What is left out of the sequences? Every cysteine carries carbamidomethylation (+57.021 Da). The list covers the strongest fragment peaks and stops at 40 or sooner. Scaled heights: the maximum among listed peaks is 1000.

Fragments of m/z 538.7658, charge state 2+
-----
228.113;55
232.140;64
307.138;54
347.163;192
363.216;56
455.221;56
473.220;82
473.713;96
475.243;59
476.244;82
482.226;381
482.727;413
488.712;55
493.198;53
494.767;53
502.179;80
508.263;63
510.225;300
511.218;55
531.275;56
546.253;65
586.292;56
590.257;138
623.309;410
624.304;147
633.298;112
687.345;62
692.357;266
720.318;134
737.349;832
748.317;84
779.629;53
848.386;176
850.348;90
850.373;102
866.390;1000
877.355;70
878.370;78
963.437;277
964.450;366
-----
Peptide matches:
- LPENLYN(+0.98)GR (confidence 0.98)
Formula: C47H73N13O16
Calculated monoisotopic mass: 1075.5298 Da
Precursor mass error: -11.9 ppm
Explained intensity: 65%
Bond coverage: 7 of 8
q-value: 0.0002
Observed mass: 1075.517 Da
Ions assigned:
-----
228.113;55 <?>
232.140;64 <y2>
307.138;54 <?>
347.163;192 <y3>
363.216;56 <?>
455.221;56 <?>
473.220;82 <y8-18^2+>
473.713;96 <y8-17^2+>
475.243;59 <?>
476.244;82 <?>
482.226;381 <y8^2+>
482.727;413 <y8^2+ isotope>
488.712;55 <?>
493.198;53 <y4-17>
494.767;53 <?>
502.179;80 <?>
508.263;63 <?>
510.225;300 <y4>
511.218;55 <?>
531.275;56 <?>
546.253;65 <?>
586.292;56 <?>
590.257;138 <?>
623.309;410 <y5>
624.304;147 <?>
633.298;112 <?>
687.345;62 <?>
692.357;266 <?>
720.318;134 <y6-17>
737.349;832 <y6>
748.317;84 <?>
779.629;53 <?>
848.386;176 <y7-18>
850.348;90 <?>
850.373;102 <?>
866.390;1000 <y7>
877.355;70 <?>
878.370;78 <?>
963.437;277 <y8>
964.450;366 <?>
-----

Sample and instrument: The peptides come from proteins digested with trypsin. The instrument was timsTOF Pro.